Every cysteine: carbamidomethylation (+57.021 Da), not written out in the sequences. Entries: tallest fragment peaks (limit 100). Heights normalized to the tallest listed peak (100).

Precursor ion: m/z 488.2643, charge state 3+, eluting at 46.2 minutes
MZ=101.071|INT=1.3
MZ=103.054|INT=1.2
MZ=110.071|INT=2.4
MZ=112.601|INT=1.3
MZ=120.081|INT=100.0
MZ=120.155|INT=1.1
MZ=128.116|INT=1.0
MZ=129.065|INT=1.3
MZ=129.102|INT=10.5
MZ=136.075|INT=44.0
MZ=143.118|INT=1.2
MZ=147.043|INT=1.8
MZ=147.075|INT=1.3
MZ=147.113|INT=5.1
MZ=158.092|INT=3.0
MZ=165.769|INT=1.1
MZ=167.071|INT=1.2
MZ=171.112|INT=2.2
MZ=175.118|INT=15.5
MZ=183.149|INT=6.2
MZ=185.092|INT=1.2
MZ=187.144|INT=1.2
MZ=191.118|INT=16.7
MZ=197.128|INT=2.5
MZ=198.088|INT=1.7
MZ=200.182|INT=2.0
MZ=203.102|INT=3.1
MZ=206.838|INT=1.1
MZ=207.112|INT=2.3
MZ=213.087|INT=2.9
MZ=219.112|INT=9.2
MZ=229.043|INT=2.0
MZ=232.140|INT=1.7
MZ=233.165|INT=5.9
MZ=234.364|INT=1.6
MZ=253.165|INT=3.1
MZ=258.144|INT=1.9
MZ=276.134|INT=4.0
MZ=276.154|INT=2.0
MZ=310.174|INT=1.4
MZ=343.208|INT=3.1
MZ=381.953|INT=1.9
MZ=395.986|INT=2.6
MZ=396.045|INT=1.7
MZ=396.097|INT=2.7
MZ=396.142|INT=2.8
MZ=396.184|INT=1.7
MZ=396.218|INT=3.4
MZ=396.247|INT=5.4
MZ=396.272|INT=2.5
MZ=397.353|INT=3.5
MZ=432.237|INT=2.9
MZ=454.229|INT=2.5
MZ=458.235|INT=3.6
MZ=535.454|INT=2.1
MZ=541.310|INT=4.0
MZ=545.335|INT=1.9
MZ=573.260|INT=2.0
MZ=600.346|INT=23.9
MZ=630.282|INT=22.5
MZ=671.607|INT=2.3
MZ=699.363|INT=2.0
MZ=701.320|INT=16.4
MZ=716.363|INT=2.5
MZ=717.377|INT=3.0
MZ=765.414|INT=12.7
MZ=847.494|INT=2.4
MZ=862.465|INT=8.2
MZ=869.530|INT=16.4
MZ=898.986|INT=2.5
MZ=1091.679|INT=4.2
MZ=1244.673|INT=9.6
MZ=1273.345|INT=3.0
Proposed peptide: FAYPDLRPTQVR [90%]
Mods: none
Calculated mass: 1461.7728 Da
Precursor mass error: -1.2 ppm
Share of listed intensity explained: 55%
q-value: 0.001
Neutral mass: 1461.771 Da
Order not shown by the fragments: F1-A2, P4-D5, L6-R7, P8-V11
Identified fragments: 101.071 imm. Q; 120.081 imm. F; 136.075 imm. Y; 158.092 y1-NH3; 175.118 y1; 185.092 internal PD-CO; 191.118 a2; 213.087 internal PD; 219.112 b2; 541.310 y9++; 600.346 y5; 869.530 y7; 1244.673 y10

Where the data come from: The analysed material came from Schistosoma mansoni. Proteolytic enzyme: trypsin. MS/MS acquired on Q Exactive HF.